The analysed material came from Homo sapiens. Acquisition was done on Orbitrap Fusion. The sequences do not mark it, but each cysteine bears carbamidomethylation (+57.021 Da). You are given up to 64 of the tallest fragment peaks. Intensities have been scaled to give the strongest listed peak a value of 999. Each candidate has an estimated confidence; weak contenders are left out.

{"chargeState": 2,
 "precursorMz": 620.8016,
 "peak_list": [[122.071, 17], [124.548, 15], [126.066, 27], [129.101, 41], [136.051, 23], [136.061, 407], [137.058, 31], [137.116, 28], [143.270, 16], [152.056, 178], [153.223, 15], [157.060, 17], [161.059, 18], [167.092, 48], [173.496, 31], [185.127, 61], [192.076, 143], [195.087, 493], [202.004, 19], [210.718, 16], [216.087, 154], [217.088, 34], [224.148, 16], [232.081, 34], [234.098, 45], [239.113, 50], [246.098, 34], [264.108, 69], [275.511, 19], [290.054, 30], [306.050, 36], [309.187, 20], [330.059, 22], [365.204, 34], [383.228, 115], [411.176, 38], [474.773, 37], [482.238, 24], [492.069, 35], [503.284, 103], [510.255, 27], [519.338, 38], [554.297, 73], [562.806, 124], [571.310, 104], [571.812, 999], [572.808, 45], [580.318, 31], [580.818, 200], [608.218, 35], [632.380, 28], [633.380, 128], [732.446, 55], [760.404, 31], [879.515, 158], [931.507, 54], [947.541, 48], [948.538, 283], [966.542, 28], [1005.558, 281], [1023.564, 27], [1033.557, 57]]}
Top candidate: HGS(ph)FVNK(+8)PTR(+10) (near certain, 99%)
Modified residues: phosphorylation on S3, a heavy SILAC label on K7 and a heavy SILAC label on R10
Elemental formula: C38[13C]12H80N11[15N]6O17P
Precursor error: +0.5 ppm
Bond coverage: 7 of 9
Protein: SHC-transforming protein 1 (SHC1, P29353)
Protein positions: 137-146
Species: Homo sapiens
Neutral mass: 1239.589 Da
Assignments: a2 at 167.09, y1 at 185.13, b2 at 195.09, b3-H3PO4 at 264.11, y3 at 383.23, b4-H3PO4 at 411.18, y8-H3PO4++ at 474.77, y9-H3PO4++ at 503.28, y4 at 519.34, parent-H3PO4++ at 571.81, b5 at 608.22, y5 at 633.38, y6 at 732.45, b7-H3PO4 at 760.40, y7 at 879.52, y8-H3PO4 at 948.54, y9-H3PO4 at 1005.56